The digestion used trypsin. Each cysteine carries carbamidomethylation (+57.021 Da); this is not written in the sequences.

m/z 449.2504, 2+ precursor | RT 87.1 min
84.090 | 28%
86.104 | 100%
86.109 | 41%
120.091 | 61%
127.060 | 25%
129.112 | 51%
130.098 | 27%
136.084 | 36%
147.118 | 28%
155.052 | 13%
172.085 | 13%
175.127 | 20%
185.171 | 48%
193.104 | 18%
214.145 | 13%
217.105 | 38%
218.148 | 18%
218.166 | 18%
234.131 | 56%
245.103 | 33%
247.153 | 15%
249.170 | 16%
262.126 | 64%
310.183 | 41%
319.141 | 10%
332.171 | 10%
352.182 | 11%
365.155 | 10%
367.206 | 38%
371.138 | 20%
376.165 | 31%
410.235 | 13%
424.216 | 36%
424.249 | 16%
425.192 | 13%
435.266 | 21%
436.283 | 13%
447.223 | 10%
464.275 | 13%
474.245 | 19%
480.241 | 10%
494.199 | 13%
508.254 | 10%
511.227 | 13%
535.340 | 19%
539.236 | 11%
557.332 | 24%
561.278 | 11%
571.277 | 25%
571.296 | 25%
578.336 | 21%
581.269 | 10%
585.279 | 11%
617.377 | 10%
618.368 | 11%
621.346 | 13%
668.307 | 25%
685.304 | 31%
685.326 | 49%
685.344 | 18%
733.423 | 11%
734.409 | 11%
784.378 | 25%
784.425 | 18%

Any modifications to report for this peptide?
No reportable modification.

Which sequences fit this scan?
IVNFGGYK (0.99)

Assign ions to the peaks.
147.118: y1+ +K | 310.183: y2+ +Y | 367.206: y3+ +G | 424.216: y4+ +G | 571.296: y5+ +F | 685.326: y6+ +N | 784.378: y7+ +V | 668.307: y6-NH3+ | 185.171: a2+ | 262.126: internal-FGG | 319.141: internal-NFG | 376.165: internal-NFGG | 425.192: internal-FGGY

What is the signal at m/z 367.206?
m/z: 367.206 | Ion: y3+ | Description: the last 3 residues (GYK), charge 1+